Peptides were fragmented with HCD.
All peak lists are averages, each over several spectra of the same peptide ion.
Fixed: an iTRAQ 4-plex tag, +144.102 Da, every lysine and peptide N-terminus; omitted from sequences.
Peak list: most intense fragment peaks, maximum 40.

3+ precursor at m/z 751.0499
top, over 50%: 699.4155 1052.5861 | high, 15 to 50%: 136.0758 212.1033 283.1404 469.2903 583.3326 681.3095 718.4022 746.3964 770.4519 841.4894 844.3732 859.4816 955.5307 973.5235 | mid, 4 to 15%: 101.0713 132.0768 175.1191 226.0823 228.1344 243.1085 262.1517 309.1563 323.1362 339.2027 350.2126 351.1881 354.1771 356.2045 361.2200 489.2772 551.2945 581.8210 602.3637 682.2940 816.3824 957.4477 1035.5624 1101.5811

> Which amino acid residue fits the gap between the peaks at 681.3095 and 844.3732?
They sit 163.0637 apart, and that matches tyrosine (Y) (residue mass 163.0633).

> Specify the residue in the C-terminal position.
Arginine, written R.

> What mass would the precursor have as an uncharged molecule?
2250.128 Da, obtained as 3 × (m/z − 1.00728).

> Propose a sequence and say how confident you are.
{"AAS(+79.97)LNYLNQPNAAPLQVSR": 0.99}

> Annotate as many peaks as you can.
y_1 175.12 | y_2 262.15 | y_3 361.22 | y_4 489.28 | y_5 602.36 | y_6 699.42 | y_6(2+) 350.21 | y_7 770.45 | y_8 841.49 | y_9 955.53 | y_10 1052.59 | b_5 681.31 | b_6 844.37 | y_10-NH3 1035.56 | y_11-H2O(2+) 581.82 | b_3-H3PO4 356.20 | b_4-H3PO4 469.29 | b_5-H3PO4 583.33 | b_6-H3PO4 746.40 | b_7-H3PO4 859.48 | b_8-H3PO4 973.52 | b_9-H3PO4 1101.58 | a_6 816.38 | internal-PN 212.10 | internal-LN 228.13 | internal-NQ 243.11 | internal-PNA 283.14 | internal-PLQ 339.20 | internal-PNAA 354.18 | immonium Q 101.07 | immonium Y 136.08

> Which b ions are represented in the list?
b5 and b6.

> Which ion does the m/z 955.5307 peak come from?
mz=955.5307; ion=y_9; description=the last 9 residues (NAAPLQVSR), charge 1+